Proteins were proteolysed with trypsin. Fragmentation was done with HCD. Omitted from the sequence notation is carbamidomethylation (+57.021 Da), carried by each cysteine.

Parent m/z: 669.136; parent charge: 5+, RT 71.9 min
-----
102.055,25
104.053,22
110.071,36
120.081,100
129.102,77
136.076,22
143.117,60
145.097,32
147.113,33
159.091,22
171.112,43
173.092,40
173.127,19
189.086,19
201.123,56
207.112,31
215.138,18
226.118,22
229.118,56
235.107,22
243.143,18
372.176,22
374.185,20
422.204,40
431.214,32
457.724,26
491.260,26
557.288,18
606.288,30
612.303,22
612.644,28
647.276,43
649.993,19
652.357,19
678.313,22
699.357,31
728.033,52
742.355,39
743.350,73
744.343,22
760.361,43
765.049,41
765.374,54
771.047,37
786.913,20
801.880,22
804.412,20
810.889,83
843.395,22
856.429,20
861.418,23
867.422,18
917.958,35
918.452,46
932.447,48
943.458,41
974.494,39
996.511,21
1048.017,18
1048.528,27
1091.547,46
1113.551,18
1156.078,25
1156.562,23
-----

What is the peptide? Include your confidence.
1. NKMN(deam)GTLTAVESFLTIHSGPEGLSIHDGTWK (99%)

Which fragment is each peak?
120.081 (imm. F), 810.889 (y15++), 129.102 (y1-H2O), 743.350 (y6), 143.117 (int(AV-CO)), 201.123 (int(LS)), 229.118 (int(VE)), 728.033 (y20+++), 932.447 (b9), 1091.547 (y20++), 918.452 (y17++ 13C), 171.112 (int(AV)), 647.276 (b6), 760.361 (b7), 943.458 (y8), 422.204 (b8-H2O++), 173.092 (int(TA)), 742.355 (y14++), 974.494 (y18++), 771.047 (y21+++), 110.071 (imm. H), 917.958 (y17++), 147.113 (y1), 145.097 (int(TA-CO)), 431.214 (b8++), 207.112 (int(SF-CO)), 606.288 (y5), 457.724 (b9-H2O++), 491.260 (y4), 102.055 (imm. E), 1156.078 (y21++), 861.418 (b8), 104.053 (imm. M), 159.091 (imm. W), 843.395 (b8-H2O), 235.107 (int(SF)), 372.176 (y6++), 612.303 (y17+++), 226.118 (b2-NH3), 801.880 (y15-H2O++), 374.185 (b3), 856.429 (y7), 173.127 (int(LS-CO)), 649.993 (y18+++), 215.138 (int(TL)), 1048.017 (y19++), 557.288 (y10++), 243.143 (b2), 1113.551 (y10), 867.422 (y16++)

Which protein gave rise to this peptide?
Saccharopine dehydrogenase-like oxidoreductase (SCCPDH, Q8NBX0), residues 168 to 198.

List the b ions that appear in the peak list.
b2, b3, b6, b7, b8 and b9.

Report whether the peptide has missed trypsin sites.
Count: 1. Location: after K2.

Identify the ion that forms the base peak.
Peak at m/z 120.081, assigned imm. F: the immonium ion of phenylalanine.